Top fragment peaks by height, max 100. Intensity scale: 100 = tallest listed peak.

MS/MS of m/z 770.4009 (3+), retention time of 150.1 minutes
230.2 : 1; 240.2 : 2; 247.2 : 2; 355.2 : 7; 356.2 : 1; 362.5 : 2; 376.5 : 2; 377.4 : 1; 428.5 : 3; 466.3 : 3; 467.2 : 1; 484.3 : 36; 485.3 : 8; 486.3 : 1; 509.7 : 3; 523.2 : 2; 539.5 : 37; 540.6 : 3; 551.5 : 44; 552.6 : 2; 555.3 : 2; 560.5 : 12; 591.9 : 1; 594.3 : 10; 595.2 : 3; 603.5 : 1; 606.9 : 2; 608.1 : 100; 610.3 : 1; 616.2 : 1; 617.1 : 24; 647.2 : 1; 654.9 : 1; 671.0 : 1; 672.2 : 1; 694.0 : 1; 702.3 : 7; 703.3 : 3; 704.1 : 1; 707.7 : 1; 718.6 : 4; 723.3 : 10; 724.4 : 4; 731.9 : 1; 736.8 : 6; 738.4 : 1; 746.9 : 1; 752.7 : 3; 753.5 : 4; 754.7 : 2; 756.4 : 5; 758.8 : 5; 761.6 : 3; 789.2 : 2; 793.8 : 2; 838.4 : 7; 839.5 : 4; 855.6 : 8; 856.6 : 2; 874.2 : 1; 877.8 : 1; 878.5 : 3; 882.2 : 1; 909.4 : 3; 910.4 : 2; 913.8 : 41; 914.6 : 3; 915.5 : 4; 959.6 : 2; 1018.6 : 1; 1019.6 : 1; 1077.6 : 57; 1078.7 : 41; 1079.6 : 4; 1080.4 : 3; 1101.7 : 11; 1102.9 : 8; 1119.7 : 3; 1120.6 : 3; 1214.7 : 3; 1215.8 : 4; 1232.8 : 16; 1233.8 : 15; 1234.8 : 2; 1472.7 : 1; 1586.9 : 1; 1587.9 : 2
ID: (tmt)-FMTFVYTIPAADPAAPPDR [99%]
Modified residues: a TMT 6/10/11-plex tag on the N-terminus
Error: +1.9 ppm
Share of listed intensity explained: 56%
Bond coverage: 9 of 18
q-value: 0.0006
Protein's organism: Paratrimastix pyriformis
Measured neutral mass: 2308.181 Da
Termini: one end was not made by the enzyme
Explained peaks: y4-H2O+ = 466.3, y4-H2O+ isotope = 467.2, y4+ = 484.3, y4+ isotope = 485.3, y11++ = 539.5, y5+ = 555.3, b7++ = 560.5, b8++ = 617.1, y7+ = 723.3, y7+ isotope = 724.4, b4+ = 756.4, y8+ = 838.4, y8+ isotope = 839.5, b5+ = 855.6, b5+ isotope = 856.6, y9+ = 909.4, y9+ isotope = 910.4, b15++ = 913.8, y11+ = 1077.6, y11+ isotope = 1078.7, b7-H2O+ = 1101.7, b7-H2O+ isotope = 1102.9, b7+ = 1119.7, b8-H2O+ = 1214.7, b8+ = 1232.8, b8+ isotope = 1233.8

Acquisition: This sample is of Paratrimastix pyriformis origin. Sample conditions: material: cells; tmt channels: differential centrifugation subcellular fractions (LOPIT). Digestion of the proteins employed trypsin. Run on Orbitrap Fusion, fragmented with CID. Fragments were measured at unit resolution, so match them within 0.5 m/z.